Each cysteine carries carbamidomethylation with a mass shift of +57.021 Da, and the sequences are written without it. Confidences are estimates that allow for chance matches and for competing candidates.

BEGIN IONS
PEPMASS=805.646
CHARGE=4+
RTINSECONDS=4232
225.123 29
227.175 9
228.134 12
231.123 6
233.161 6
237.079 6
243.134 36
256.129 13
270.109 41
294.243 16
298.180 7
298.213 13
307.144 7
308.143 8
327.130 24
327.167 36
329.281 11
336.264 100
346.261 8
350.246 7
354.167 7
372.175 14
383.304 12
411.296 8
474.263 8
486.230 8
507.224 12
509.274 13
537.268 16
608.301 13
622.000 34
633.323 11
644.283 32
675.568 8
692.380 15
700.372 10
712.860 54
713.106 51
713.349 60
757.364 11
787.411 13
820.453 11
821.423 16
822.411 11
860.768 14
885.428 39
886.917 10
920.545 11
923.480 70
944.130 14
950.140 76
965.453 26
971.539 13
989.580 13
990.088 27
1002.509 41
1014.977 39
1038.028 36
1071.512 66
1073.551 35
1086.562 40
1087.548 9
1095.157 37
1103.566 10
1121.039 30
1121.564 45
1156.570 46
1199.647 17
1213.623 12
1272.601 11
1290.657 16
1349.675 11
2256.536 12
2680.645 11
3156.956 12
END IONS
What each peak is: y2 +CK 307.144 | y4 +AE 507.224 | y5 +H 644.283 | y6 +I 757.364 | y7 +Q 885.428 | y15 2+ 965.453 | y16 2+ +V 1014.977 | y17 2+ +I 1071.512 | y18 2+ +V 1121.039 | y19 2+ +A 1156.570 | y25 3+ 950.140 | b2 +EL 243.134 | b3 +E 372.175 | b2-H2O 225.123 | b3-H2O 354.167 | internal-PGD 270.109 | internal-PGDG 327.130 | internal-PGDGPI 537.268
Hits:
  ELEPGDGPIAVIVCPTRELCQQIHAECK [highly likely]
Elemental formula: C136H223N39O45S3 | Intensity explained: 32% | Bond coverage: 12 of 27 | Stretches of unproven order: E1-L2, P4-I9, C14-Q21, A25-E26, C27-K28

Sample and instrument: The sample was prepared from Homo sapiens. Recorded for this sample: strain: U2OS; treatment: untreated; time: 0 h; extract: His10-SUMO-2 conjugate purification (denaturing). The protease used was trypsin. MS2 fragmentation method: HCD.